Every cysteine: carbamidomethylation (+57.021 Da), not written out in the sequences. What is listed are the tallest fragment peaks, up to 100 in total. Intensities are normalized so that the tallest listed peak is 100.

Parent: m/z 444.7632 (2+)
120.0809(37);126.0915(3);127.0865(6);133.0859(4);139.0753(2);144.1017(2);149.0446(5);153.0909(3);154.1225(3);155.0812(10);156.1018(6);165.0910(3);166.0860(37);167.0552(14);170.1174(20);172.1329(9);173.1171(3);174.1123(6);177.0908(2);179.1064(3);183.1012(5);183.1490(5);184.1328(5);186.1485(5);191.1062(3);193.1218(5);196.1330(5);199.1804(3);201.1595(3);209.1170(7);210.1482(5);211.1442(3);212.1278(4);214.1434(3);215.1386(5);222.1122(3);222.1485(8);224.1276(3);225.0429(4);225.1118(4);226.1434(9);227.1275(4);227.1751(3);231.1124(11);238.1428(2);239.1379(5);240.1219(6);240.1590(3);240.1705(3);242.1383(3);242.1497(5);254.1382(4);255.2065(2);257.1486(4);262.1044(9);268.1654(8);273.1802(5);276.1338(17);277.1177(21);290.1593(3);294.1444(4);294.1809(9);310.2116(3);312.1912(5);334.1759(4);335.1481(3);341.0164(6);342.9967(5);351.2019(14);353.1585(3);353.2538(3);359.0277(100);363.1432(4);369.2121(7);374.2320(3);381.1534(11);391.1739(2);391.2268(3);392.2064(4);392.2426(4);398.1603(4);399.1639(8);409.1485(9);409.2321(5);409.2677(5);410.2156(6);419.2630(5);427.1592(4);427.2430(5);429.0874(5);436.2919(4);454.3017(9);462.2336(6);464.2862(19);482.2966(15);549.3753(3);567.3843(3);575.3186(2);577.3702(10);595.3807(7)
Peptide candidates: {"GPLTLLQF": "99%"}
Chemical formula: C43H69N9O11
Calculated mass: 887.5117 Da
Precursor error: +0.2 ppm
Source protein: Probable circularly permuted 1,3-beta-glucanase TOS1 (TOS1, A0A1D8PJA8)
Protein's organism: Candida albicans
Observed mass: 887.512 Da
Peptide ends: one end was not made by the enzyme
Order taken from the database: G1-P2
Peak annotations:
y(1): 166.0860
y(2): 294.1444
b(2): 155.0812
b(3): 268.1654
b(4): 369.2121
b(5): 482.2966
b(6): 595.3807
y(2)-H2O: 276.1338
y(2)-NH3: 277.1177
b(4)-H2O: 351.2019
b(5)-H2O: 464.2862
b(6)-H2O: 577.3702
a(2): 127.0865
a(3): 240.1705
a(5): 454.3017
a(6): 567.3843
internal PLT-H2O: 294.1809
internal PLT: 312.1912
immonium F: 120.0809

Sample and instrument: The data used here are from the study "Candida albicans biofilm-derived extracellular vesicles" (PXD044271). Sample organism: Candida albicans. Conditions of this sample: strain: SC5314; material: biofilm-derived extracellular vesicles; medium: RPMI 1640 with HEPES; time: 48 h biofilm growth. Protein cleavage by trypsin. Spectrometer: Q Exactive HF.